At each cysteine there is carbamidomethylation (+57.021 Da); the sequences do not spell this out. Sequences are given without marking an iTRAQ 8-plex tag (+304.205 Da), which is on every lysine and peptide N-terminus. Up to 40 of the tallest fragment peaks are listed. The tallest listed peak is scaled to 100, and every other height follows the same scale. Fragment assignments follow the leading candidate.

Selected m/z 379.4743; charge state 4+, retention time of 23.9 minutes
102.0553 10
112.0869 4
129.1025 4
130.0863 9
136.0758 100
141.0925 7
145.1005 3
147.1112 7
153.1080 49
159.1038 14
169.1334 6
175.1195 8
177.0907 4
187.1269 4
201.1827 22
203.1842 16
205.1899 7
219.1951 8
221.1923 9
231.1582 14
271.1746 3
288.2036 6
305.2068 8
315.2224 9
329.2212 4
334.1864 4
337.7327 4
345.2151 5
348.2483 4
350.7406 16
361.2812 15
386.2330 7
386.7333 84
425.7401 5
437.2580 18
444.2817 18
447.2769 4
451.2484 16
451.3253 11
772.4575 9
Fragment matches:
136.0758: immonium Y
386.7333: b4^2
451.2484: b5^2
231.1582: b1^2
451.3253: y1
102.0553: immonium E
772.4575: b4
112.0869: immonium R-NH3
329.2212: b3^2
271.1746: b2-NH3^2
Leading candidate: RPVDEYK
Confidence in the match: good
Modified residues: only the fixed ones
Chemical formula: C54[13C]14H111N17[15N]2O19
Precursor error: -2.2 ppm
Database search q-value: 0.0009
Stretches of unproven order: P2-V3

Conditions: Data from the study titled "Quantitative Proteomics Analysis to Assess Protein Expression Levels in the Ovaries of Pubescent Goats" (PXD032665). Sampled organism(s): Capra hircus. Conditions of this sample: strain: Anhui white goat; material: ovary; itraq mix: prepubertal and pubertal ovaries. For digestion, trypsin was used. Acquisition instrument: Q Exactive HF.